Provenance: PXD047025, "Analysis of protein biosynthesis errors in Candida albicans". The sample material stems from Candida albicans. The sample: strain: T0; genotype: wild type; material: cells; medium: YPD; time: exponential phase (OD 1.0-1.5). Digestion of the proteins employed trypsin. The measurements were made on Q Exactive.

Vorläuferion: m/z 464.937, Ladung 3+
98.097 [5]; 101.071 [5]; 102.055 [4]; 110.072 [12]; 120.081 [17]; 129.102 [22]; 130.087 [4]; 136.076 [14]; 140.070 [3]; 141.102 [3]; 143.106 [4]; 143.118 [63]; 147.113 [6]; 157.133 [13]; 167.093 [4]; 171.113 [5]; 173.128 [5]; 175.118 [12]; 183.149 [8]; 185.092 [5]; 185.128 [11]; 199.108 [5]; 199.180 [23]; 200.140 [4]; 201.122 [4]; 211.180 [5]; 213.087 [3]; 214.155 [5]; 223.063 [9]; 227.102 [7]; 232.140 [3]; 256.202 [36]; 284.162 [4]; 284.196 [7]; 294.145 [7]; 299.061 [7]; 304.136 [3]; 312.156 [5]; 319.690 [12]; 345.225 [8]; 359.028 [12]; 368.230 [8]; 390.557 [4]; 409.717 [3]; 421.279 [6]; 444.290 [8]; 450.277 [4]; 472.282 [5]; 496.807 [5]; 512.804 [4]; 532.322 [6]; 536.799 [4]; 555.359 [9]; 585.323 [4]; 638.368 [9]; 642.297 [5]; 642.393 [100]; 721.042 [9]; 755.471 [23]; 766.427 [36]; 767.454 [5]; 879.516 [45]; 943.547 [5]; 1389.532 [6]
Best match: ETVALLGAH(cam)VLGR [probable, 90%]
PTMs: carbamidomethylation on H9
Formula: C61H105N19O18
Monoisotopic mass: 1391.7885 Da
Explained intensity: 25%
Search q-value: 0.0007
Source protein: Cytochrome c peroxidase, mitochondrial (CCP1, Q5AEN1)
Measured neutral mass: 1391.789 Da
Marked peaks:
- 102.055: a1
- 110.072: imm. H
- 175.118: y1
- 213.087: b2-H2O
- 232.140: y2
- 284.196: int(VAL)
- 312.156: b3-H2O
- 319.690: y5++
- 345.225: y3
- 444.290: y4
- 496.807: y9++
- 532.322: y10++
- 638.368: y5
- 766.427: y7
- 879.516: y8